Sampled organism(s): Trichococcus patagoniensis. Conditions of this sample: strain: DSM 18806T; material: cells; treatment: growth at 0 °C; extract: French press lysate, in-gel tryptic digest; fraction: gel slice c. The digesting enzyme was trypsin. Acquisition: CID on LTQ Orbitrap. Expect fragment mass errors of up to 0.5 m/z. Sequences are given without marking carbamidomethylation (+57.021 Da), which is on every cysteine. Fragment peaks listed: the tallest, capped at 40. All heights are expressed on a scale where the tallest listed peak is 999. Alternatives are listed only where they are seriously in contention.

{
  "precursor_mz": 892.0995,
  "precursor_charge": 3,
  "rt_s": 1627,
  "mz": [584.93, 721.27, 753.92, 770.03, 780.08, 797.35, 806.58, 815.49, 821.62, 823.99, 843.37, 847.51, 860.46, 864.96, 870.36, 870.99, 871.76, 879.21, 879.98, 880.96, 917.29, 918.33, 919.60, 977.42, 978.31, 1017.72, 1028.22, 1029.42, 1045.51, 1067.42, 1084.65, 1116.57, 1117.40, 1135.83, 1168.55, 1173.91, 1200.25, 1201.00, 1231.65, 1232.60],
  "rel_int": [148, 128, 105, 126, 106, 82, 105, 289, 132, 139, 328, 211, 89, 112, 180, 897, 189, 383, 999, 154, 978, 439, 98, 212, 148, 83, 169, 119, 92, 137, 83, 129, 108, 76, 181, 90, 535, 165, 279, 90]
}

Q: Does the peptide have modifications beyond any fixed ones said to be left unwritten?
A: Yes. The peptide carries the following: oxidation on M12.

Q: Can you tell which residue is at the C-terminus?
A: Glutamate [E].

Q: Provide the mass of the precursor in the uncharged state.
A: It comes to 2673.277 Da, via (m/z − 1.00728) × 3.

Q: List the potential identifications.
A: VIDDVVKHFDEM[Oxidation]NAQPVSKTEQE
Conf.: 0.99

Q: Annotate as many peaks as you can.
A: 917.29 y(8); 1200.25 b(21)^2; 918.33 y(8)+i; 879.21 b(15)^2; 843.37 b(22)^3; 815.49 b(14)^2; 1231.65 y(21)^2; 977.42 b(17)^2; 1168.55 b(10); 870.36 b(15)-H2O^2; 584.93 b(10)^2; 1067.42 y(18)^2; 821.62 y(21)^3; 1116.57 y(10) or y(19)^2; 721.27 y(6); 780.08 b(13)^2; 753.92 y(13)^2; 1045.51 y(9); 1173.91 y(20)^2; 1017.72 y(17)^2; 1135.83 b(20)^2

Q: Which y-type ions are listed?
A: y6, y8, y9, y13, y17, y18, y20 and y21.

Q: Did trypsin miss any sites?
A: The missed-cleavage count is 2, with no cut after K7 and K19.

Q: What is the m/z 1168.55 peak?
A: m/z 1168.55: b(10), the first 10 residues (VIDDVVKHFD), charge 1+.

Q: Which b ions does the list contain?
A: b10, b13, b14, b15, b17, b20, b21 and b22.